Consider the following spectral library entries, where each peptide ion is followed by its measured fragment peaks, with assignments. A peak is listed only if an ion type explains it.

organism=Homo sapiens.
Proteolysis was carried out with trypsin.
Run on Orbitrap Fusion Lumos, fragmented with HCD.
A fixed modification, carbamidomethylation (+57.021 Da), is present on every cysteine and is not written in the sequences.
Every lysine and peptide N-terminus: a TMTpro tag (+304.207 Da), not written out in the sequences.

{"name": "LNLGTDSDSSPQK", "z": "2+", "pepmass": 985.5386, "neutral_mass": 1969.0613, "mass_to_charge": [305.214, 390.303, 418.299, 451.320, 532.341, 617.429, 645.427, 676.431, 702.446, 763.464, 803.492, 850.495, 918.521, 977.029, 1052.553, 1120.581, 1294.646, 1295.647, 1325.653], "abundance": [34, 32, 67, 55, 39, 13, 34, 100, 13, 29, 11, 50, 45, 33, 36, 26, 25, 30, 17], "annotation": ["intact tag", "a1", "b1", "y1", "b2", "a3", "b3", "y3", "b4", "y4", "b5", "y5", "b6", "parent-NH3 2+", "y7", "b8", "b10", "b10 isotope", "y10"]}
Certainty: 99%

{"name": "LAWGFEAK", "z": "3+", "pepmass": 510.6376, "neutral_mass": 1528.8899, "mass_to_charge": [120.081, 159.092, 177.102, 205.097, 226.164, 244.108, 249.123, 261.683, 277.118, 305.214, 317.198, 334.140, 390.304, 418.299, 451.320, 461.341, 489.336, 522.357, 633.390, 647.420, 651.400, 675.415, 704.441, 732.436, 798.467, 851.509, 855.488, 879.504, 1008.545], "abundance": [97, 14, 19, 4, 7, 2, 7, 3, 9, 9, 1, 2, 7, 27, 59, 3, 45, 68, 14, 8, 25, 19, 2, 100, 2, 8, 4, 13, 2], "annotation": ["immonium F", "immonium W", "int. GF-CO", "int. GF", "y1 2+", "int. WG", "int. FE-CO", "y2 2+", "int. FE", "intact tag", "y3-H2O 2+", "int. GFE", "a1", "b1", "y1", "a2", "b2", "y2", "y3-H2O", "a3", "y3", "b3", "a4", "b4", "y4", "a5", "y5", "b5", "b6"]}
Certainty: 99%

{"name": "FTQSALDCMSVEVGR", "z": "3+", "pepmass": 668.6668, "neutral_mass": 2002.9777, "mass_to_charge": [158.092, 159.077, 175.119, 215.114, 229.118, 232.140, 276.065, 292.079, 298.140, 305.214, 316.150, 331.209, 389.149, 424.288, 452.283, 460.251, 535.320, 553.331, 559.320, 646.352, 653.392, 663.379, 681.389, 740.427, 750.411, 768.421, 777.392, 811.464, 821.448, 839.458, 937.423, 952.541, 1034.438, 1052.449, 1067.569, 1147.521, 1165.532, 1166.536, 1236.575, 1237.576, 1323.598, 1324.606], "abundance": [9, 5, 18, 5, 10, 31, 18, 5, 7, 6, 7, 38, 5, 7, 50, 38, 25, 44, 30, 100, 5, 6, 52, 7, 52, 46, 54, 11, 19, 69, 60, 17, 9, 77, 20, 4, 28, 29, 5, 8, 5, 8], "annotation": ["y1-NH3", "int. SA", "y1", "y2-NH3", "int. LD", "y2", "int. DC", "int. CM", "int. SVE-H2O", "intact tag", "int. SVE", "y3", "int. LDC", "a1", "b1", "y4", "b2-H2O", "b2", "y5", "y6", "a3", "b3-H2O", "b3", "a4", "b4-H2O", "b4", "y7", "a5", "b5-H2O", "b5", "y8", "b6", "y9-H2O", "y9", "b7", "y10-H2O", "y10", "y10 isotope", "y11", "y11 isotope", "y12", "y12 isotope"]}
Certainty: 99%

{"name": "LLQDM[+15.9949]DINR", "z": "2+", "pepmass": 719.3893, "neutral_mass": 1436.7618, "mass_to_charge": [175.119, 272.135, 289.162, 305.214, 385.219, 390.304, 402.246, 418.299, 517.273, 531.383, 600.310, 659.442, 664.308, 687.389, 710.383, 715.337, 746.473, 774.468, 843.395, 956.478, 972.531, 1020.477, 1036.529, 1085.615, 1246.642], "abundance": [6, 3, 2, 3, 1, 3, 16, 10, 2, 5, 13, 4, 4, 100, 1, 2, 3, 10, 2, 6, 10, 2, 4, 2, 1], "annotation": ["y1", "y2-NH3", "y2", "intact tag", "y3-NH3", "a1", "y3", "b1", "y4", "b2", "y5-CH4SO", "b3", "y5", "parent-CH4SO 2+", "parent-H2O 2+", "y6-CH4SO", "a4", "b4", "y7-CH4SO", "y8-CH4SO", "b6-CH4SO", "y8", "b6", "b7-CH4SO", "b8-NH3"]}
Certainty: 99%